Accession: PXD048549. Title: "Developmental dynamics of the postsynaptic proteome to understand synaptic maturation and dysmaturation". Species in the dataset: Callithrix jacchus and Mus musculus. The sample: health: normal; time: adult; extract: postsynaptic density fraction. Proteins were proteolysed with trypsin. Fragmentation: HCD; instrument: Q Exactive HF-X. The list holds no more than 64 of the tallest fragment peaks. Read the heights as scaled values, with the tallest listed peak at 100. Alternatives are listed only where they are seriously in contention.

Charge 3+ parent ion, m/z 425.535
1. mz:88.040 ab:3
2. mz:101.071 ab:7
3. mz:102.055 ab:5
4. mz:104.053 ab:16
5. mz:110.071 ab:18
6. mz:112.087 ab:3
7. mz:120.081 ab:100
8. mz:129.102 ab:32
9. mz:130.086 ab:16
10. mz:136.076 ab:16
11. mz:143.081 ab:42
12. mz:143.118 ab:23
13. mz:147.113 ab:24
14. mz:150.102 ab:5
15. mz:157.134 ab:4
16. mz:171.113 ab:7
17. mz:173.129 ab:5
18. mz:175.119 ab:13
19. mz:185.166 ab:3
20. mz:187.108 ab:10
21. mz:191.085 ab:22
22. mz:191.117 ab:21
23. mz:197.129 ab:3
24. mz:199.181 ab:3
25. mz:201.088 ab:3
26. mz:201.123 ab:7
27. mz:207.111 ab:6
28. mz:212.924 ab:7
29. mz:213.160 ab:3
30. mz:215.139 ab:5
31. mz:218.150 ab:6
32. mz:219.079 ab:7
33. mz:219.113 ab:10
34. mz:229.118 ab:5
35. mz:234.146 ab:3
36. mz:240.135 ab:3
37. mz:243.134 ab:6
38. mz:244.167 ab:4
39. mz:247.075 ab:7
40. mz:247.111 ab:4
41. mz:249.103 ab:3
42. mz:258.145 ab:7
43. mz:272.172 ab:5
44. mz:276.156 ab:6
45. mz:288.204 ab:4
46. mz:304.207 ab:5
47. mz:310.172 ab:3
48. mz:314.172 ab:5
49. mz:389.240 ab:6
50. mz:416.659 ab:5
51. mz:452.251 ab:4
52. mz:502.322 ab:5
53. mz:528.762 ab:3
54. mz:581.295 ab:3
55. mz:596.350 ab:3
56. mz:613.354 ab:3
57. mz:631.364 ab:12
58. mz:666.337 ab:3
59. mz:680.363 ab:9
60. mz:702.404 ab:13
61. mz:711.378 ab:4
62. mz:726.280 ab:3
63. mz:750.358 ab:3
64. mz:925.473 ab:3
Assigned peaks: {"147.113": "y(1)", "218.150": "y(2)", "596.350": "y(5)", "711.378": "y(6)", "925.473": "y(8)", "528.762": "y(9)(2+)", "219.079": "b(2)", "129.102": "y(1)-H2O", "130.086": "y(1)-NH3", "201.123": "y(2)-NH3", "191.085": "a(2)", "88.040": "Imm-D", "101.071": "Imm-Q", "104.053": "Imm-M", "110.071": "Imm-H"}
Assignment: SMMDVDHQIAK
Confidence: 0.90
Formula: C52H87N15O18S2; Cleavages seen: 6 of 10; Measured neutral mass: 1273.583 Da; Order not shown by the fragments: S1-M2, D4-V5, H7-I9